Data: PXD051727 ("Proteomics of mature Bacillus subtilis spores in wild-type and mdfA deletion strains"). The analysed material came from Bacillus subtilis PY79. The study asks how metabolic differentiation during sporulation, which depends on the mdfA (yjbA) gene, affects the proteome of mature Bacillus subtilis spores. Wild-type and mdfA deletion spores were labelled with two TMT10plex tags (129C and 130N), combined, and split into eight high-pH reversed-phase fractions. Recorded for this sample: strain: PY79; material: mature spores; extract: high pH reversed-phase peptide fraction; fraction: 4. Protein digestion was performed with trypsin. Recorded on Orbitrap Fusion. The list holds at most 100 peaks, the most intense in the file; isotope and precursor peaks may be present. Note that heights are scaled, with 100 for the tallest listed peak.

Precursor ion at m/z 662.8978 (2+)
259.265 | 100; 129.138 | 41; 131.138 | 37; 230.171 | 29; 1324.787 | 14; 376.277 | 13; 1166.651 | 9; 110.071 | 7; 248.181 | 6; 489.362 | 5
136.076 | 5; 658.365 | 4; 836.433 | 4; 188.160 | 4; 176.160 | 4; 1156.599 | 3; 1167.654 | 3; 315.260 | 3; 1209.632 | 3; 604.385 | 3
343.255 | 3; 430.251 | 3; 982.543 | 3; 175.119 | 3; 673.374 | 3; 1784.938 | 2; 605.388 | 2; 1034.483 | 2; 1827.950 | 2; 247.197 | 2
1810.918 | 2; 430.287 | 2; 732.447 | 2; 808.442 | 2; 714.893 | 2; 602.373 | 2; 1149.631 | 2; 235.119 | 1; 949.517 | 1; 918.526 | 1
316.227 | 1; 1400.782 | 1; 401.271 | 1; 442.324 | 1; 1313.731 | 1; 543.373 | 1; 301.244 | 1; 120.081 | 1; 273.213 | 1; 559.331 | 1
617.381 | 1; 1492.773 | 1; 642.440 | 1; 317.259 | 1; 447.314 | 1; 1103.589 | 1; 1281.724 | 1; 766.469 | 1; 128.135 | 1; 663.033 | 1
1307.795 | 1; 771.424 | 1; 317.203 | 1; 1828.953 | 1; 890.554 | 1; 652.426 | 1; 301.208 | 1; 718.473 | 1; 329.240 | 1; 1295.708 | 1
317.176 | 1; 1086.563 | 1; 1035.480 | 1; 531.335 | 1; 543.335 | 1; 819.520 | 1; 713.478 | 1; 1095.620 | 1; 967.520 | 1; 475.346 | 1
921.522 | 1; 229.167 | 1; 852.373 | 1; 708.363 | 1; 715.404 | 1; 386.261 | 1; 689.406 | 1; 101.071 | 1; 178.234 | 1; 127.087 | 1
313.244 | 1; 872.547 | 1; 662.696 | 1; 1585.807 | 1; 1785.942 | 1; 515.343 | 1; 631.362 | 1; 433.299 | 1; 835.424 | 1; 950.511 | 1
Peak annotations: 376.277 (y1 +K(tmt)), 489.362 (y2 +L), 652.426 (y3 +Y), 766.469 (y4 +N), 982.543 (y6 +SE), 343.255 (b1 +(tmt)-L), 430.287 (b2 +S), 559.331 (b3 +E), 673.374 (b4 +N), 836.433 (b5 +Y), 949.517 (b6 +L), 315.260 (a1), 531.335 (a3), 808.442 (a5), 921.522 (a6), 1324.787 (prec), 136.076 (imm. Y), 230.171 (cleaved tag), 128.135 (tag reporter), 129.138 (tag reporter), 131.138 (tag reporter)
Best hit: (tmt)-LSENYLK(tmt) (0.99)
Modified residues: a TMT 6/10/11-plex tag on the N-terminus and a TMT 6/10/11-plex tag on K7
Theoretical neutral mass: 1323.7804 Da
Mass error: +0.5 ppm
Matched intensity: 43%
Backbone bonds with an ion: 6 of 6
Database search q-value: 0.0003
Protein: Heat-inducible transcription repressor HrcA (hrcA, P25499)
Protein's organism: Bacillus subtilis